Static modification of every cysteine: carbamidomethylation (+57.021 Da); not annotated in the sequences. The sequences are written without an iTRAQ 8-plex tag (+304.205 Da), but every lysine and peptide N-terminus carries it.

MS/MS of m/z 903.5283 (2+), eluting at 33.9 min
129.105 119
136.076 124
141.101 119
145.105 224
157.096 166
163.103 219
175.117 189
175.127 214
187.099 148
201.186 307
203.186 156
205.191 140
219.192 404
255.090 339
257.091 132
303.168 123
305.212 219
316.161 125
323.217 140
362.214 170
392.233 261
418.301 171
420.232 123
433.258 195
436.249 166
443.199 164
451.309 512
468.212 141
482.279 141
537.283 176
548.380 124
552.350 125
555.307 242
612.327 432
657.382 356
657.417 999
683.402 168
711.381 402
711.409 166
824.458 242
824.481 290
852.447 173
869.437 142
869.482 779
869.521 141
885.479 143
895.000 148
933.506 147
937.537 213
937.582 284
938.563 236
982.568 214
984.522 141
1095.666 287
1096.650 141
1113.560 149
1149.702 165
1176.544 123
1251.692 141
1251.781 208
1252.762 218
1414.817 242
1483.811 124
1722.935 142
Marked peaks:
y6	657.417
y8	869.482
b3	612.327
b5	824.481
y10	1095.666
b6	937.582
b2	555.307
y13	1414.817
whole tag	305.212
y9	982.568
y1	175.117
y8-NH3	852.447
a4	683.402
b4	711.409
parent-NH3(2+)	895.000
imm Y	136.076
Possible identities:
- SYGVLIPDQGIALR [0.99]
Modifications: only the fixed ones | Theoretical neutral mass: 1805.0354 Da | Matched intensity: 35% | Cleavages seen: 8 of 13 | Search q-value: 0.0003

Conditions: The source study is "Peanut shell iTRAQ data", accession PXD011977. Material from Arachis hypogaea was analysed. The sample: run type: fraction series; material: shell; extract: high-pH reversed-phase peptide fraction; itraq channels: mixed treatment conditions. Peptides were generated by digestion with trypsin. Note that the instrument was TripleTOF 5600.